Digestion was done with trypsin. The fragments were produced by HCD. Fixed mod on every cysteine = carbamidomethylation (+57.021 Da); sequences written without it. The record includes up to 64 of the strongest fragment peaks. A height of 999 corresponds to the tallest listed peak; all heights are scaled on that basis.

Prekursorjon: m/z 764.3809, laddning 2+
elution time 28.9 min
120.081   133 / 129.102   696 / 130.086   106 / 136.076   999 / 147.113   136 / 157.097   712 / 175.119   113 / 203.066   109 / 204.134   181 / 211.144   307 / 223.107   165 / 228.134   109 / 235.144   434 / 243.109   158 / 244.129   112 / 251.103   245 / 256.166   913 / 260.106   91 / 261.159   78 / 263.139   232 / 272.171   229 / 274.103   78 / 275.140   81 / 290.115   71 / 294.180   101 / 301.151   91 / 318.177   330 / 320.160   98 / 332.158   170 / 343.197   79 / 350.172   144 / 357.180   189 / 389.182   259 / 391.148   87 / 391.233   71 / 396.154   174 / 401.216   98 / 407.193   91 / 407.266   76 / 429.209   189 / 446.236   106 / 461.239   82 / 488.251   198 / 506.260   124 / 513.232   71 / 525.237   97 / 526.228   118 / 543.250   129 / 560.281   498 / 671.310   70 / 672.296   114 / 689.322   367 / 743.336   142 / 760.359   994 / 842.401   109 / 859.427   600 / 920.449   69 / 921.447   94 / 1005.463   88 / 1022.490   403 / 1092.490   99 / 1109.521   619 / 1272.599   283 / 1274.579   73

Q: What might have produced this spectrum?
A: GVVYSYVAENQNGK
Reliability: 99%

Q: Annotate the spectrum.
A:
mz,ion
147.113,y1
204.134,y2
318.177,y3
446.236,y4
560.281,y5
689.322,y6
760.359,y7
859.427,y8
1022.490,y9
1109.521,y10
157.097,b2
256.166,b3
506.260,b5
130.086,y1-NH3
301.151,y3-NH3
429.209,y4-NH3
543.250,y5-NH3
671.310,y6-H2O
672.296,y6-NH3
743.336,y7-NH3
842.401,y8-NH3
1005.463,y9-NH3
1092.490,y10-NH3
401.216,b4-H2O
488.251,b5-H2O
129.102,a2
223.107,int(YS-CO)
235.144,int(VY-CO)
243.109,int(NQ)
251.103,int(YS)
263.139,int(VY)
332.158,int(VYS-H2O)
350.172,int(VYS)
513.232,int(VYSY)
136.076,Y immonium

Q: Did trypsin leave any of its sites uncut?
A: There are none.

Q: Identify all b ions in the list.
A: b2, b3 and b5.

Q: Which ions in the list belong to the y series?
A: y1, y2, y3, y4, y5, y6, y7, y8, y9 and y10.

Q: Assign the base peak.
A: m/z 136.076, ion Y immonium, the immonium ion of tyrosine.